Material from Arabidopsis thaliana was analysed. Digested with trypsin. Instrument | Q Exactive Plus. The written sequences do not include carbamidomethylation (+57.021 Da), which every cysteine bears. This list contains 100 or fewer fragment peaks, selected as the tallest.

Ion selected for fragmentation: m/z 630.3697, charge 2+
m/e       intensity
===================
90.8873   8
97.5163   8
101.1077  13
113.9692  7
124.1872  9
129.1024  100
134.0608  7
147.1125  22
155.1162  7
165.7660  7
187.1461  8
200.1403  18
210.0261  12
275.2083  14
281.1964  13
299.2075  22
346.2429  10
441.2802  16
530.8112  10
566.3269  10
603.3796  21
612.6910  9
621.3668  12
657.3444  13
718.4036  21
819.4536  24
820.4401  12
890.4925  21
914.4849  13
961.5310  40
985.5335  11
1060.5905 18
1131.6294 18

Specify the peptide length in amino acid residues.
Number of residues: 13.

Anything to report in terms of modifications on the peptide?
Yes, the following: deamidation on N7.

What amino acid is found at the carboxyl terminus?
K, lysine.

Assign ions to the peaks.
147.1125: y1 +K, 275.2083: y2 +K, 346.2429: y3 +A, 603.3796: y6 +GTV, 718.4036: y7 +N(deam), 819.4536: y8 +T, 890.4925: y9 +A, 961.5310: y10 +A, 1060.5905: y11 +V, 530.8112: y11(2+), 1131.6294: y12 +A, 566.3269: y12(2+), 200.1403: b2 +KA, 299.2075: b3 +V, 441.2802: b5 +AA, 657.3444: b7 +TN(deam), 914.4849: b10 +GTV, 985.5335: b11 +A, 129.1024: y1-H2O, 281.1964: b3-H2O, 101.1077: a1, 621.3668: parent-H2O(2+)

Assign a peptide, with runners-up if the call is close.
KAVAATN(deam)GTVAKK
Conf.: high